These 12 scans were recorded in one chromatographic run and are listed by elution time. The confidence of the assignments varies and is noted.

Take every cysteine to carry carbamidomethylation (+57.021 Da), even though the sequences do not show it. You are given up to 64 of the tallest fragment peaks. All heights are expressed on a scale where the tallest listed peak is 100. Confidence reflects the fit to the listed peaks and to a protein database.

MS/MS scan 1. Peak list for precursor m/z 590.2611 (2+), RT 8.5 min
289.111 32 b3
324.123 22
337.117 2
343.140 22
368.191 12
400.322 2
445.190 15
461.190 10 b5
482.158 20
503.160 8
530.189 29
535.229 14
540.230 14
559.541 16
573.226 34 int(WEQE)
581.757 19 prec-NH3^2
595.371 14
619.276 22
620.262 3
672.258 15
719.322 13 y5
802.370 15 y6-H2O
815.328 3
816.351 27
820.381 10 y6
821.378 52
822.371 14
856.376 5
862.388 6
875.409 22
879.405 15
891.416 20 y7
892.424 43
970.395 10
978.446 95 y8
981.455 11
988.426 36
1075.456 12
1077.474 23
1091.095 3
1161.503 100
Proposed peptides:
- NSSATWEQEK	0.90

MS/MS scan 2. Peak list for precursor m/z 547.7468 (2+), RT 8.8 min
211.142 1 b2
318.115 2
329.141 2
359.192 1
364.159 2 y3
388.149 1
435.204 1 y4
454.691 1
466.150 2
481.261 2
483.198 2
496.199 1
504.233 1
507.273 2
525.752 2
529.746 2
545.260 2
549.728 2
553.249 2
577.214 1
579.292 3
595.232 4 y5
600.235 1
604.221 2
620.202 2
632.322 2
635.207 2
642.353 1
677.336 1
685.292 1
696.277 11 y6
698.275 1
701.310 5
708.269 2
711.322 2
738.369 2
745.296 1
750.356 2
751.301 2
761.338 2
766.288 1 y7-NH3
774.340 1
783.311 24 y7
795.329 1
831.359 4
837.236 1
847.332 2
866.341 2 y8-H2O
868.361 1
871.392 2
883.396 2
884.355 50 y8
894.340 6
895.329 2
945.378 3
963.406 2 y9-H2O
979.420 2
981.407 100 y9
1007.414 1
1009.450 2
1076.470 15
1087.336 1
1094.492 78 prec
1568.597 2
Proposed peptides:
- LPTSTCACGK	0.99

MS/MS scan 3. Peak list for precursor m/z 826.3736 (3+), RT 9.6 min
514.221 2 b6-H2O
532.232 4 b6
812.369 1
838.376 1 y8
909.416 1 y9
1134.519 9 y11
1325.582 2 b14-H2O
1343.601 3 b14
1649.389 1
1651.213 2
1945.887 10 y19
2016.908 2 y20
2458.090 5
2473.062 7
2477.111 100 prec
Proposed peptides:
- TGSNTAPPSKEDSAPQATETESSGK	0.60

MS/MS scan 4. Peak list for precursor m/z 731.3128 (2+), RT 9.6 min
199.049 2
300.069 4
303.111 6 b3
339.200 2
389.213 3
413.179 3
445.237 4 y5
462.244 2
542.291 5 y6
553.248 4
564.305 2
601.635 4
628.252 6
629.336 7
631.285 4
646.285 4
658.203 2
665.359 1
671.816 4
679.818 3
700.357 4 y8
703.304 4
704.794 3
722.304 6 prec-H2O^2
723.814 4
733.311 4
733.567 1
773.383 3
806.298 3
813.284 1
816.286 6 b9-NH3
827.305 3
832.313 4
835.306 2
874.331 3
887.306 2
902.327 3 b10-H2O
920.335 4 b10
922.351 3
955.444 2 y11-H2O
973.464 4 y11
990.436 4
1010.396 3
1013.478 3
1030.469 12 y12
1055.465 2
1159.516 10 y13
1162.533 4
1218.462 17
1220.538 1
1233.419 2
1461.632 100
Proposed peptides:
- GNMEGGTDASPGSPGK	0.90

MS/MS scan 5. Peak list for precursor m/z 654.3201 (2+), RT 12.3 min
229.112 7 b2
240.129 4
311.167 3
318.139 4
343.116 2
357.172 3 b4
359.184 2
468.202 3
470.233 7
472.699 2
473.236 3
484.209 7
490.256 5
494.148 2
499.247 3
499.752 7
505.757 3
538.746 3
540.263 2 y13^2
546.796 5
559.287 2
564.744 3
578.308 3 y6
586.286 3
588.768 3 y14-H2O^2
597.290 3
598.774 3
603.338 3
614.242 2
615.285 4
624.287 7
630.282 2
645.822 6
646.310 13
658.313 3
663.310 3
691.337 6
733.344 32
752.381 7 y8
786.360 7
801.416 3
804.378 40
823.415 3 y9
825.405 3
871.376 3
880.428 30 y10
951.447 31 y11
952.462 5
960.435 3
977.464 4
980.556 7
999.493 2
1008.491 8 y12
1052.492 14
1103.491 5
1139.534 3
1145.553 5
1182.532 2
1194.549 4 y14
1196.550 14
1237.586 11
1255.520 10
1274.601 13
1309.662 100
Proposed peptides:
- LDAGAGASSSSLSGK	0.90
Likely co-fragmented peptide: LGSTFANENASAK, charge 2, m/z 655.32; its peaks: y5 490.256, b7 691.337, y7 733.344, y8 804.378, y10 1052.492, y12 1196.550

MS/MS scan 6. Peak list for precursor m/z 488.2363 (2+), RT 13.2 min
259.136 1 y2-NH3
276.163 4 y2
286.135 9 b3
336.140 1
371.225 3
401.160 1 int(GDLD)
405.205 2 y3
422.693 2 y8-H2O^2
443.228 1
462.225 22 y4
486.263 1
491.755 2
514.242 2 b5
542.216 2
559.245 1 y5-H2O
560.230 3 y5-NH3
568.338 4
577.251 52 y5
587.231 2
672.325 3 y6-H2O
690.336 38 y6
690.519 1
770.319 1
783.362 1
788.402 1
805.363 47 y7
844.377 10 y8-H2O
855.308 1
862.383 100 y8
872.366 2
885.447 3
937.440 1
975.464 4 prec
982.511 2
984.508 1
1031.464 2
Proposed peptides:
- LGDLDGETR	0.99

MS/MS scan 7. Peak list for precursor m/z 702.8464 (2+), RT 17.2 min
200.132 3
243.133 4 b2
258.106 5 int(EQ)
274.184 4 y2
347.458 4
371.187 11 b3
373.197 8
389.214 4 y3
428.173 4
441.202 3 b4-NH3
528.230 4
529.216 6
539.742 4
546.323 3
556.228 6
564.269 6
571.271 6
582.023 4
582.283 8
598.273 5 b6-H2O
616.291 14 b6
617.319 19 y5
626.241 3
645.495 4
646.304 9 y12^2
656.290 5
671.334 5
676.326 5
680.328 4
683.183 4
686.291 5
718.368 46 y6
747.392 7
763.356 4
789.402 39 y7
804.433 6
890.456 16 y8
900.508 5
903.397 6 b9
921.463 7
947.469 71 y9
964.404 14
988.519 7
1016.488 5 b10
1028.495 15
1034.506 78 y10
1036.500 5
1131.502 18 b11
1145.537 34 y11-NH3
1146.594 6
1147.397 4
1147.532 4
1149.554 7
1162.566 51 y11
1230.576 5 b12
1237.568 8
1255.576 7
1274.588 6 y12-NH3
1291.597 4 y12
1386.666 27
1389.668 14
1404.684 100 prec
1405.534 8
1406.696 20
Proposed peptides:
- LEQSGTATDLDVR	0.99

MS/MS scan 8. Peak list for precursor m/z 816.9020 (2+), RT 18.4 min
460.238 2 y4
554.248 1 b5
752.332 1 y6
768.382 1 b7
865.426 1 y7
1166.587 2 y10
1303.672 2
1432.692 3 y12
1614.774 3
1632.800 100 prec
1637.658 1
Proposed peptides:
- SLEHSTIIYEPSEK	0.90

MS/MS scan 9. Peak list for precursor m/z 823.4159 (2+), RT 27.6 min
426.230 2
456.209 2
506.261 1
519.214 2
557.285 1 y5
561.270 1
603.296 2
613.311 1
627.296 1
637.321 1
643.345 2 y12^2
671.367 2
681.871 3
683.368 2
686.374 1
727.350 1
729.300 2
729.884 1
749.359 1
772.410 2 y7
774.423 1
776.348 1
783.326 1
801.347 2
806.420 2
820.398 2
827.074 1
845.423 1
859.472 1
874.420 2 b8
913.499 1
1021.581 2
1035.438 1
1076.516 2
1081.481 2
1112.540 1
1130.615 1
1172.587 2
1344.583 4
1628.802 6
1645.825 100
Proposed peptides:
- SSWLESALSKPESPK	0.60

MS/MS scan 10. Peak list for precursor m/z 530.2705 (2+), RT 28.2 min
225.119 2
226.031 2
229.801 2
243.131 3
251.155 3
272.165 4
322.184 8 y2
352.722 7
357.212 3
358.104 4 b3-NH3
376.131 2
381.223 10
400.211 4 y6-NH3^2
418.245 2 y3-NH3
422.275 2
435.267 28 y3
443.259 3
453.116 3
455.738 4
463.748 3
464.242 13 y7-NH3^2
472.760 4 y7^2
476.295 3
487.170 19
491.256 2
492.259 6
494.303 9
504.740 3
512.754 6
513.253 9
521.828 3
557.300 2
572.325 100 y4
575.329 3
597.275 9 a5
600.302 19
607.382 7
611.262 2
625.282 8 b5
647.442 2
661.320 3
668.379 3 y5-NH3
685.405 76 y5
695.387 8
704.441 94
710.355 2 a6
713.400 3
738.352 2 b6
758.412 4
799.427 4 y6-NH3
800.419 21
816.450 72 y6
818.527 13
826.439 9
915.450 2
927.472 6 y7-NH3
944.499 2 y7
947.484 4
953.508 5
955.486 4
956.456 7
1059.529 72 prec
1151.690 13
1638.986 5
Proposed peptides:
- DQMLHLFR	0.99

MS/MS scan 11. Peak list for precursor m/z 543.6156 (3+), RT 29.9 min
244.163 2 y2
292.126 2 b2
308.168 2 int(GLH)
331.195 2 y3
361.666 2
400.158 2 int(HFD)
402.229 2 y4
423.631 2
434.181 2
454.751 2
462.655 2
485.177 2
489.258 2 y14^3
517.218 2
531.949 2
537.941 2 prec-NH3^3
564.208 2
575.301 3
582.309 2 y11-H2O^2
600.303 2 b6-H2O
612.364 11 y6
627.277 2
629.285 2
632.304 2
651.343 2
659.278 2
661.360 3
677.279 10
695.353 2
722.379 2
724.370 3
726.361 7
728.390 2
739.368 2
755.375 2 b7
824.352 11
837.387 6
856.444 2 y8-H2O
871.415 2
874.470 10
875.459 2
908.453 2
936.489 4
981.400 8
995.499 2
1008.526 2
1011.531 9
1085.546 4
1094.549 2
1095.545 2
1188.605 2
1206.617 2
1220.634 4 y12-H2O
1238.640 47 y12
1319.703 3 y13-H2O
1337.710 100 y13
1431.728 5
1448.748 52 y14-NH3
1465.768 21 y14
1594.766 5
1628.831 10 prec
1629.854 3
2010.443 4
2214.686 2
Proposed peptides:
- YQVGGLHFDPIASPK	0.99

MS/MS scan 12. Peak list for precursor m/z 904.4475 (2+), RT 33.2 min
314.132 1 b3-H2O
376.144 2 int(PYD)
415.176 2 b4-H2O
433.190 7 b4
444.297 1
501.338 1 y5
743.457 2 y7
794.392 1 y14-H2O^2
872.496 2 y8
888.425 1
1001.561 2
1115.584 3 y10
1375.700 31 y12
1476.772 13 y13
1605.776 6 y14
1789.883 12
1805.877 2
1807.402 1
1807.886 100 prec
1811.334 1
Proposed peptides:
- TTETPYDQEELGALLK	0.90

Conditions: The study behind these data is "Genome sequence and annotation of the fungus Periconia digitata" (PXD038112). The sample derives from Periconia digitata. Sample conditions: strain: Y3 (CNCM I-4278); material: mycelium. The protease here was trypsin. The instrument in this experiment was timsTOF Pro.